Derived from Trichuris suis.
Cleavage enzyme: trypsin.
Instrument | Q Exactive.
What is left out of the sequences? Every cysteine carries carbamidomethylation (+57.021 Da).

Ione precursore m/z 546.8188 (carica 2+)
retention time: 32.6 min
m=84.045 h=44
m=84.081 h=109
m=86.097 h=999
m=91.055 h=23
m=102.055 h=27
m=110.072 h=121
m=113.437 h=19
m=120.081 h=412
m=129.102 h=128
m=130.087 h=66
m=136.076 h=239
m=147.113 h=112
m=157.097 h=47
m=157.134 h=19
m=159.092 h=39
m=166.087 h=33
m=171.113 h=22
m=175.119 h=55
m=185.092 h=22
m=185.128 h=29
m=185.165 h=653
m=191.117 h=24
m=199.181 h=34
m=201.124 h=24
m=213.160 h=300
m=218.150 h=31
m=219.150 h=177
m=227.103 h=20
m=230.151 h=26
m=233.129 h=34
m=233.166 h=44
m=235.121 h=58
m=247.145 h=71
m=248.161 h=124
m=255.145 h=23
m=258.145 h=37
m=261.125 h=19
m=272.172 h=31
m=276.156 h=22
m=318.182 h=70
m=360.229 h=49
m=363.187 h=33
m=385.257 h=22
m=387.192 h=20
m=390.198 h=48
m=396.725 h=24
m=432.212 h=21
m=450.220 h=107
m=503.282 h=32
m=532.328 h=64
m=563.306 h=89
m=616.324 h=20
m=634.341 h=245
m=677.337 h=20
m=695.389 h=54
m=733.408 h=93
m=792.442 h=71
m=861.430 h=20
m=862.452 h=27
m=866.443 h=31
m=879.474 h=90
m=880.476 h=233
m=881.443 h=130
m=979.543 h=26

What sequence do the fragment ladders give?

With m/z 546.8188 and charge 2+, the precursor has a neutral mass of 1091.623 Da.

From the C-terminus, the y series, with water plus one proton (19.018) as its origin:
y1 147.113: +128.095 = K
y2 248.161: +101.048 = T
y3 363.187: +115.026 = D
y4 450.220: +87.033 = S
y5 563.306: +113.086 = L/I
y6 634.341: +71.035 = A
y7 733.408: +99.067 = V
y8 880.476: +147.068 = F
y9 979.543: +99.067 = V
Delta mass, final y ion to intact peptide (MH+): 113.09 = L/I

Start at 1.007 (a proton) and follow the b series from the N-terminus:
b2 213.160: +212.153 = a mass that would fit L/I + V
b3 360.229: +147.069 = F

Result: LVFVALSDTK, 1091.623 Da (calculated). The masses do not tell L from I, so that choice is not read from the ladders.

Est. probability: 99%
Fragment annotation: 84.081 imm. K-NH3, 86.097 imm. L/I, 120.081 imm. F, 129.102 y1-H2O+, 130.087 y1-NH3+, 147.113 y1+, 157.134 internal-AL-CO, 171.113 internal-VA, 185.128 internal-AL, 185.165 a2+, 201.124 internal-LS, 213.160 b2+, 219.150 internal-VF-CO, 230.151 y2-H2O+, 247.145 internal-VF, 248.161 y2+, 318.182 internal-FVA, 360.229 b3+, 363.187 y3+, 432.212 y4-H2O+, 450.220 y4+, 563.306 y5+, 616.324 y6-H2O+, 634.341 y6+, 733.408 y7+, 880.476 y8+, 979.543 y9+